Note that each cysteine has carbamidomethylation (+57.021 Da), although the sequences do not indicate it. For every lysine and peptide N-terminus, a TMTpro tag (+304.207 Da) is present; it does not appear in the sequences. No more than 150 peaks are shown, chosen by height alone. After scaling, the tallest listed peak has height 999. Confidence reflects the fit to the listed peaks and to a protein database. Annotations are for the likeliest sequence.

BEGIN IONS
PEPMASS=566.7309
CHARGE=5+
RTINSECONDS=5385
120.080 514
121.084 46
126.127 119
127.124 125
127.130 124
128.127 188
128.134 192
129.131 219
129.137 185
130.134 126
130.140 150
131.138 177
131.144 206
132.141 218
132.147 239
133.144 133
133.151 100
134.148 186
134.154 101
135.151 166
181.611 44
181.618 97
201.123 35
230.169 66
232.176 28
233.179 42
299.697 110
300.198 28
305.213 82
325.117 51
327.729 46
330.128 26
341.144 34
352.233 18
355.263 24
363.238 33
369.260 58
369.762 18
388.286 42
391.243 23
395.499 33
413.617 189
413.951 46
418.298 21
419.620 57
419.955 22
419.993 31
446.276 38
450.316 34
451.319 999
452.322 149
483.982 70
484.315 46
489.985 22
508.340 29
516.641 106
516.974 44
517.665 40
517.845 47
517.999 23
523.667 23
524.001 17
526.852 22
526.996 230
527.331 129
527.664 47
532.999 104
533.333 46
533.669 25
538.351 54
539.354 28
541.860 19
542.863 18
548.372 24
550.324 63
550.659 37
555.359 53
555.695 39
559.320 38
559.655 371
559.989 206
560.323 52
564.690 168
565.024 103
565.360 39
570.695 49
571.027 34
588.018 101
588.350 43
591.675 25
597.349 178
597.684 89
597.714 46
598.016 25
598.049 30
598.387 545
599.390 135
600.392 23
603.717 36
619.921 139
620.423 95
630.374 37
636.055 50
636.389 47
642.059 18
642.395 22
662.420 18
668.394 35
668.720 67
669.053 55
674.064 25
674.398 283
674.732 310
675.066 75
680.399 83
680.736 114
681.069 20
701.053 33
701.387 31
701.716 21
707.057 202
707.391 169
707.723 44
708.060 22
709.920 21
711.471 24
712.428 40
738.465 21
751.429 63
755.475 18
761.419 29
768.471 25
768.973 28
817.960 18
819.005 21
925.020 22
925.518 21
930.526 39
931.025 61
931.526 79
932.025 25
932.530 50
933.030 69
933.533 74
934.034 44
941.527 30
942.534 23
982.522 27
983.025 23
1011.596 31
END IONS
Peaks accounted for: y1 at 451.319 | y2 at 598.387 | y2++ at 299.697 | y3 at 711.471 | y5 at 941.527 | b1++ at 369.260 | b3+++ at 446.276 | b5+++ at 516.641 | b6+++ at 559.655 | b7+++ at 597.349 | b8+++ at 630.374 | b9+++ at 668.720 | b10+++ at 707.057 | b3-H3PO4++ at 619.921 | int VDD at 330.128 | int PNE at 341.144 | imm. F at 120.080 | tag ion at 305.213 | tag reporter at 126.127 | tag reporter at 127.124 | tag reporter at 127.130 | tag reporter at 128.127 | tag reporter at 128.134 | tag reporter at 129.131 | tag reporter at 129.137 | tag reporter at 130.134 | tag reporter at 130.140 | tag reporter at 131.138 | tag reporter at 131.144 | tag reporter at 132.141 | tag reporter at 132.147 | tag reporter at 133.144 | tag reporter at 133.151 | tag reporter at 134.148 | tag reporter at 134.154 | tag reporter at 135.151 | imm. F M+1 at 121.084 | y2++ M+1 at 300.198 | b1++ M+1 at 369.762 | y1 M+1 at 452.322 | b5+++ M+1 at 516.974 | b6+++ M+1 at 559.989 | b6+++ M+2 at 560.323 | b7+++ M+1 at 597.684 | b7+++ M+2 at 598.016 | y2 M+1 at 599.390 | y2 M+2 at 600.392 | b3-H3PO4++ M+1 at 620.423 | b9+++ M+1 at 669.053 | b10+++ M+1 at 707.391 | b10+++ M+2 at 707.723 | b10+++ M+3 at 708.060 | y5 M+1 at 942.534
Peptide: KKS[Phospho]PNELVDDLFK (prob. 0.99)
Error: -0.5 ppm | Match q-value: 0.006 | Protein match: NSFL1 cofactor p47 (NSFL1C, Q9UNZ2) | Position in protein: 112-124 | Taxon: Homo sapiens

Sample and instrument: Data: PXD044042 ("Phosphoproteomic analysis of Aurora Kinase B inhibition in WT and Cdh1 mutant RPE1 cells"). The sample is from Homo sapiens. Conditions of this sample: strain: RPE1; material: cells; tmt mix: wild type and Cdh1 mutant, barasertib and untreated. Protein cleavage by trypsin. Data were collected with HCD fragmentation on Orbitrap Eclipse.